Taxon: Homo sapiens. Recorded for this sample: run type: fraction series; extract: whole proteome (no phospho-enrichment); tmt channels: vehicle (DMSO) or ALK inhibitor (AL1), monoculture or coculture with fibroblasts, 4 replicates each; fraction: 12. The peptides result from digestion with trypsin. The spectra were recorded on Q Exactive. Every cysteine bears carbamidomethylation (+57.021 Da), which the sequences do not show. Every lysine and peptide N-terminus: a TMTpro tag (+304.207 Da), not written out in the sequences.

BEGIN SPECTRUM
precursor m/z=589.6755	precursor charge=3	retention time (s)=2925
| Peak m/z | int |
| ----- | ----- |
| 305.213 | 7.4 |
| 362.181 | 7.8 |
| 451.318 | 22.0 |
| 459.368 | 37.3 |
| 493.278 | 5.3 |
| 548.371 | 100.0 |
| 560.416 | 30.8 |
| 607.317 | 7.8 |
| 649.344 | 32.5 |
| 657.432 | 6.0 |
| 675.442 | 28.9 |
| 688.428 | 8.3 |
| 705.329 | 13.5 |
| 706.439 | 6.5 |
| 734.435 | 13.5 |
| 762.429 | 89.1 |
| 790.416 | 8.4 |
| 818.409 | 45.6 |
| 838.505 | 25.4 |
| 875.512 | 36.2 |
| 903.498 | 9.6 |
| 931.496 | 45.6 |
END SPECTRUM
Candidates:
#1 ETGGILGEGTPK 99%
Precursor error: -1.4 ppm
Backbone bonds with an ion: 6 of 11
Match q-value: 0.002
Protein match: Chloride channel CLIC-like protein 1 (CLCC1, Q96S66)
Location: 473-484
Protein's organism: Homo sapiens
Order not fixed by the main ion series: E1-G4, G7-E8, G9-T10
Assigned peaks: {"y1": 451.32, "y2": 548.37, "y4": 706.44, "b4": 649.34, "b5": 762.43, "b6": 875.51, "y4-H2O": 688.43, "a5": 734.44, "whole tag": 305.21}